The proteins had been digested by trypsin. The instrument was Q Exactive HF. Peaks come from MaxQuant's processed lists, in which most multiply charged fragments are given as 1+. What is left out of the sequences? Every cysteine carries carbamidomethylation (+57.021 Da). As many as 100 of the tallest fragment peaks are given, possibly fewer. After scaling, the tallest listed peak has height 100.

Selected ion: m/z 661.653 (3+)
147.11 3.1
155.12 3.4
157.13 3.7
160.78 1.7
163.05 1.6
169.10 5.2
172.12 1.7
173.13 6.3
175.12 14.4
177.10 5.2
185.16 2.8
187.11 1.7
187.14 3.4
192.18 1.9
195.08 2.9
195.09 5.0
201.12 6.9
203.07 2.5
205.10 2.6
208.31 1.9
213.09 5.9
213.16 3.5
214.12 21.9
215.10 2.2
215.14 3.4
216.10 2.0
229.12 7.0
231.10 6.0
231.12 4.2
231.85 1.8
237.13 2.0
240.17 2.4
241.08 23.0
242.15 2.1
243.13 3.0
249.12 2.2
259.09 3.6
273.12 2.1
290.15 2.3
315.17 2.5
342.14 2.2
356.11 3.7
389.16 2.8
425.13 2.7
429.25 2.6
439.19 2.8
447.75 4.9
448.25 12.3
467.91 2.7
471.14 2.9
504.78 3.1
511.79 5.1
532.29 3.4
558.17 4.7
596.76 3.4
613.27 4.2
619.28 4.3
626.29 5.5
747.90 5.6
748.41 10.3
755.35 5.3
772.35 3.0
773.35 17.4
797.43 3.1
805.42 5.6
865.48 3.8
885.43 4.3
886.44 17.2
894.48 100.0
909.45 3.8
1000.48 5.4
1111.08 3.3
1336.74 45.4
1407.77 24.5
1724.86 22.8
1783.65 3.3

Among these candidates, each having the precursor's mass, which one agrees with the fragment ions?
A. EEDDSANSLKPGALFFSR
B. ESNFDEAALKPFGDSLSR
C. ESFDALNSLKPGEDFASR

A = EEDDSANSLKPGALFFSR. Matched fragment ions of the b and y series: 11 for A, 1 for B and 1 for C.

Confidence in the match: high
Fragment assignments:
  173.13 int SL-28
  175.12 y1
  201.12 int SL
  203.07 int DS
  231.10 a2
  241.08 b2-18
  242.15 int GAL
  259.09 b2
  273.12 int SAN
  315.17 int NSL
  356.11 b3-18
  447.75 y8^2+
  471.14 b4-18
  511.79 y9^2+
  558.17 b5-18
  613.27 b12-18^2+
  747.90 y14^2+
  797.43 y7
  805.42 y15^2+
  894.48 y8
  1336.74 y12
  1407.77 y13
  1724.86 y16